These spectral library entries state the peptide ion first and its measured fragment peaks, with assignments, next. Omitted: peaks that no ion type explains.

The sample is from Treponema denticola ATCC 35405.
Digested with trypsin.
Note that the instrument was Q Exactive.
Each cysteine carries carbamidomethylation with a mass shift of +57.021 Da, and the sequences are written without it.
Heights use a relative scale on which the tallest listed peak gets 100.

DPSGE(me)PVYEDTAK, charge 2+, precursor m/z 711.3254
129.102	35	y1-H2O
130.086	16	y1-NH3
136.076	30	immonium Y
147.113	27	y1
169.134	41	int. PV-CO
173.092	9	int. TA
185.092	94	a2
195.075	11	b2-H2O
197.129	44	int. PV
213.087	45	b2
218.150	16	y2
224.103	12	int. PSG-H2O
242.114	16	int. PSG
270.108	10	int. SGE(me)-H2O
282.108	45	b3-H2O
288.119	10	int. SGE(me)
293.113	15	int. YE
300.119	31	b3
319.198	31	y3
339.130	63	b4-H2O
357.140	27	b4
360.192	21	int. PVY
385.172	11	int. PSGE(me)
408.139	18	int. YED
434.225	32	y4
472.203	31	a5
489.235	19	int. PVYE
500.198	26	b5
563.269	24	y5
604.262	30	int. PVYED
705.308	11	int. PVYEDT
726.330	56	y6
825.395	15	y7
904.442	10	y8-H2O
922.452	100	y8
1122.527	11	y10
1209.559	11	y11
Est. probability: 90%